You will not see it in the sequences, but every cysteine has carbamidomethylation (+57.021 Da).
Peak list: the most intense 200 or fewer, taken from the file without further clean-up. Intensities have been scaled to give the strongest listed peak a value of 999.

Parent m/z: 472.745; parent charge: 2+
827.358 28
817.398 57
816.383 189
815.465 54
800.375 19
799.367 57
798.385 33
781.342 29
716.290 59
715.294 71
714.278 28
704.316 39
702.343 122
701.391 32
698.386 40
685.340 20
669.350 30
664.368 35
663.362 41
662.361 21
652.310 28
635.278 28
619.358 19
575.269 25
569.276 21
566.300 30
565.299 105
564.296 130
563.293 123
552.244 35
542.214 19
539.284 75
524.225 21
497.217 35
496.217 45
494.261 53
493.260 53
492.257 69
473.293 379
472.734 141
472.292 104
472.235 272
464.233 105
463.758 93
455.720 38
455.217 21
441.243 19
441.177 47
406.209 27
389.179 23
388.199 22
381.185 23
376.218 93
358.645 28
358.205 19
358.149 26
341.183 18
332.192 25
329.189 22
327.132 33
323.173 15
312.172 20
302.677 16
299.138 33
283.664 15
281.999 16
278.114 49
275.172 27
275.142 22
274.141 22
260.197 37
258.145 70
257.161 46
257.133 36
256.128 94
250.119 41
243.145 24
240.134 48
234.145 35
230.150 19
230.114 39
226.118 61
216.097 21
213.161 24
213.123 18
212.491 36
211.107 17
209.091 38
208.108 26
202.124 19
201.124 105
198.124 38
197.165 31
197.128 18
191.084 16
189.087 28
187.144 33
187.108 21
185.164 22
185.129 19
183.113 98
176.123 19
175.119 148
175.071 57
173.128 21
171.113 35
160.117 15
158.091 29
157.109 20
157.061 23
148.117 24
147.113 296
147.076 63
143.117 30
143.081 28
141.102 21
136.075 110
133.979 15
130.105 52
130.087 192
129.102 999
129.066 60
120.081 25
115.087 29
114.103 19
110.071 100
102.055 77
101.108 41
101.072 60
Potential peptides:
* KNYYTQK - 99%
Calculated monoisotopic mass: 943.4763 Da | Cleavages seen: 6 of 6 | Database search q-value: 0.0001 | Organism: Mus musculus | Order not shown by the fragments: none
Ions assigned:
ion	m/z
y1-18	129.102
y1	147.113
y1-17	130.087
y6	816.383
y5	702.343
Y immonium	136.075
prec-17(2+)	464.233
y3	376.218
y4	539.284
y2-17	258.145
b2-17	226.118
Q immonium	101.072
y6-17	799.367
y1-18 13C	130.105
NYY internal	441.177
y2-18	257.161
a1	101.108
b4-17	552.244
b6	798.385
b6-17	781.342
b5-18	652.310
y2	275.172
b3	406.209
b2	243.145
y1 13C	148.117
b3-17	389.179
b3-18	388.199
b4	569.276
y3-18	358.205
y6-17 13C	800.375

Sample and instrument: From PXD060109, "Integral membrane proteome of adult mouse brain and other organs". The sample originates from Mus musculus. Recorded for this sample: genotype: wild type; material: intestine; extract: integral membrane fraction (carbonate-extracted); time: adult. Proteins were cut into peptides with trypsin.